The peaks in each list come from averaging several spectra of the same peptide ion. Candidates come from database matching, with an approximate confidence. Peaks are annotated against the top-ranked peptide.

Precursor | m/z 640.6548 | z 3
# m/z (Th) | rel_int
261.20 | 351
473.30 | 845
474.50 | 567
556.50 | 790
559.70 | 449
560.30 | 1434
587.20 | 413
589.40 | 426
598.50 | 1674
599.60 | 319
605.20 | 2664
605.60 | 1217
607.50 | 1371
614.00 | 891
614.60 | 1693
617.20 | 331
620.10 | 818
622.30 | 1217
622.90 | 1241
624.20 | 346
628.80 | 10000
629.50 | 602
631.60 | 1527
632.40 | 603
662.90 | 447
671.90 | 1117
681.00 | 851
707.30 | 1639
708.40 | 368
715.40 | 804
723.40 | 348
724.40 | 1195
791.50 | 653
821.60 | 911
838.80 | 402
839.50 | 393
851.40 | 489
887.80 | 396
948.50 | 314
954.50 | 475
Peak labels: y11^2 at 614.60, b12-H2O^2 at 598.50, y6 at 707.30, y5 at 560.30, b12^2 at 607.50, b14^2 at 724.40, b13-H2O^2 at 671.90, b16-H2O^2 at 821.60, b13^2 at 681.00, y4 at 473.30, b14-H2O^2 at 715.40, b8 at 791.50, b9 at 954.50, b17^2 at 887.80, y6 isotope at 708.40, y2 at 261.20, y9-H2O at 948.50
Peptide call: LLSHSGPVYGTTFSPDNK (99%)
Formula: C86H130N22O28
Matched intensity: 38%
Backbone bonds with an ion: 8 of 17
Source protein: SAGA complex/transcription factor TFIID complex subunit Taf5 (taf5, O13282)

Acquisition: Sample source (organism): Schizosaccharomyces pombe. The experiment used CID for fragmentation. The fragment scans are low resolution (about ±0.5 m/z).